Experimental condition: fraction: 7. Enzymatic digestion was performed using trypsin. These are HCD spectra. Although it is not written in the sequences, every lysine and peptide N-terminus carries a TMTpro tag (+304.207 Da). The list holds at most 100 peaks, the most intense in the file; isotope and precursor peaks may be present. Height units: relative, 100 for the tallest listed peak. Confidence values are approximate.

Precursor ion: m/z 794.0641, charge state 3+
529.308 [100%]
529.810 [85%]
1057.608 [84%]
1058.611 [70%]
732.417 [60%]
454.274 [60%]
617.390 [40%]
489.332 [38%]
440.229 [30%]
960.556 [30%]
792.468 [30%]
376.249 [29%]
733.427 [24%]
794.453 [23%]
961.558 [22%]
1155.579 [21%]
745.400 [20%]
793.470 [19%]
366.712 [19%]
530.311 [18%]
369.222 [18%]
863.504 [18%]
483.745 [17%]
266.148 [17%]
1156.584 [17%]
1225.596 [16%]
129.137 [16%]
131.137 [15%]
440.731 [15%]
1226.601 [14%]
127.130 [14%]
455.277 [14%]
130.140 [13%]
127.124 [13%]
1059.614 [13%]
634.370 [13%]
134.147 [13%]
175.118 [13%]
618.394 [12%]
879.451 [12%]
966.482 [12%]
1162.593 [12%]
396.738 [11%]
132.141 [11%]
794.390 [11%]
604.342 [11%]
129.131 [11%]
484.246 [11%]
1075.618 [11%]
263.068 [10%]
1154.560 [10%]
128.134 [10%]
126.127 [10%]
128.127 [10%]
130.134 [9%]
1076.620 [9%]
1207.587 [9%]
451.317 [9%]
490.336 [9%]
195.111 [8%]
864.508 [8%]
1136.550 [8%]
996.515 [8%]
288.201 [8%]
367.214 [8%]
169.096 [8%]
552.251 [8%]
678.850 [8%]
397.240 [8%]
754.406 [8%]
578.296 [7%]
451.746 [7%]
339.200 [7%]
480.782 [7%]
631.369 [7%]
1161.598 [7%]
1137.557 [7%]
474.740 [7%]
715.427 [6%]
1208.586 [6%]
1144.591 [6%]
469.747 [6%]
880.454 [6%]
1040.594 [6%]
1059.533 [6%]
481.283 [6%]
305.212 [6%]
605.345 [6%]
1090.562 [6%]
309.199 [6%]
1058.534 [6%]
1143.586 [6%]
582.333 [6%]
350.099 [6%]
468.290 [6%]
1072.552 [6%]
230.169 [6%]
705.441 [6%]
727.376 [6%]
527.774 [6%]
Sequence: ALQDM(ox)SSTAPPAPLQPS(ph)IR
Certainty: very high, 98%
Modified residues: oxidation on M5 and phosphorylation on S17
Share of listed intensity explained: 74%
Bonds covered: 12 of 18
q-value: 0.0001
Order taken from the database: S7-T8, P11-Q15, P16-S17
Labelled peaks: 126.127 [reporter], 127.124 [reporter], 127.130 [reporter], 128.127 [reporter], 128.134 [reporter], 129.131 [reporter], 129.137 [reporter], 130.134 [reporter], 130.140 [reporter], 131.137 [reporter], 132.141 [reporter], 134.147 [reporter], 169.096 [int(AP)], 175.118 [y1], 195.111 [int(PP)], 263.068 [int(DM(ox))], 266.148 [int(APP)], 288.201 [y2], 305.212 [intact tag], 339.200 [int(PLQ)], 350.099 [int(DM(ox)S)], 376.249 [b1], 396.738 [y7-H3PO4²⁺], 397.240 [y7-H3PO4²⁺ M+1], 454.274 [y4-H3PO4], 455.277 [y4-H3PO4 M+1], 480.782 [y9-H3PO4²⁺], 481.283 [y9-H3PO4²⁺ M+1], 489.332 [b2], 490.336 [b2 M+1], 529.308 [y10-H3PO4²⁺], 529.810 [y10-H3PO4²⁺ M+1], 530.311 [y10-H3PO4²⁺ M+2], 552.251 [y4], 578.296 [y10²⁺], 582.333 [y5-H3PO4], 604.342 [int(PPAPLQ)], 605.345 [int(PPAPLQ) M+1], 617.390 [b3], 618.394 [b3 M+1], 732.417 [b4], 863.504 [y8-H3PO4], 864.508 [y8-H3PO4 M+1], 879.451 [b5], 880.454 [b5 M+1], 960.556 [y9-H3PO4], 961.558 [y9-H3PO4 M+1], 966.482 [b6], 1057.608 [y10-H3PO4], 1058.534 [y9], 1058.611 [y10-H3PO4 M+1], 1059.533 [y9 M+1], 1059.614 [y10-H3PO4 M+2], 1090.562 [b8-CH4SO], 1136.550 [b8-H2O], 1137.557 [b8-H2O M+1], 1154.560 [b8], 1155.579 [y10], 1156.584 [y10 M+1], 1161.598 [b9-CH4SO], 1207.587 [b9-H2O], 1208.586 [b9-H2O M+1], 1225.596 [b9], 1226.601 [b9 M+1]